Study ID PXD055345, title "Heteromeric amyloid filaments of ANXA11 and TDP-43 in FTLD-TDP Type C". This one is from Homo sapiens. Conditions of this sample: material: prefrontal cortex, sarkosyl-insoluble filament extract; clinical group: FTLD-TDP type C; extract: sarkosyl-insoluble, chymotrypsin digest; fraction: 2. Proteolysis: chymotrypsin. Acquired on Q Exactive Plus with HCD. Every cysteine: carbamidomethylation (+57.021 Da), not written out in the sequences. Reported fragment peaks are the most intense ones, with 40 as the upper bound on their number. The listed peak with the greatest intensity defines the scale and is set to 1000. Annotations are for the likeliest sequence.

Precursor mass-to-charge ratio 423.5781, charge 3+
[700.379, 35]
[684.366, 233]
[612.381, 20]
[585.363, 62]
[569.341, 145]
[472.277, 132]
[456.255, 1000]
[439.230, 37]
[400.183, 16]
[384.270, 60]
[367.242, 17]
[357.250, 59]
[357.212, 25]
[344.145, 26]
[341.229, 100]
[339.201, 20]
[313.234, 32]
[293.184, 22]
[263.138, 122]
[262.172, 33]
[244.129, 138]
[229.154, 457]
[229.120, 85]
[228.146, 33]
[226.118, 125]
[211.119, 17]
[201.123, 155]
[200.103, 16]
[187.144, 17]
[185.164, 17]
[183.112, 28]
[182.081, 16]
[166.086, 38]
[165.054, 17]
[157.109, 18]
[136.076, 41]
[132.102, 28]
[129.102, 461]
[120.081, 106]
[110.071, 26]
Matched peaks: 132.102 -> y1, 201.123 -> int. LD-CO, 211.119 -> b2-NH3, 228.146 -> b2, 229.120 -> int. LD, 229.154 -> y2, 244.129 -> int. DK, 293.184 -> y5++, 313.234 -> a3, 341.229 -> b3, 344.145 -> int. DID, 357.212 -> int. LDK, 357.250 -> y3, 439.230 -> b4-NH3, 456.255 -> b4, 472.277 -> y4, 569.341 -> b5, 585.363 -> y5, 684.366 -> b6, 700.379 -> y6
Peptide candidates:
- RALDIDLDKPL, 0.99
Formula: C56H97N15O18; Calculated monoisotopic mass: 1267.7136 Da; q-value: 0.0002; Taxon: Homo sapiens; Neutral mass: 1267.712 Da; Order not fixed by the main ion series: R1-A2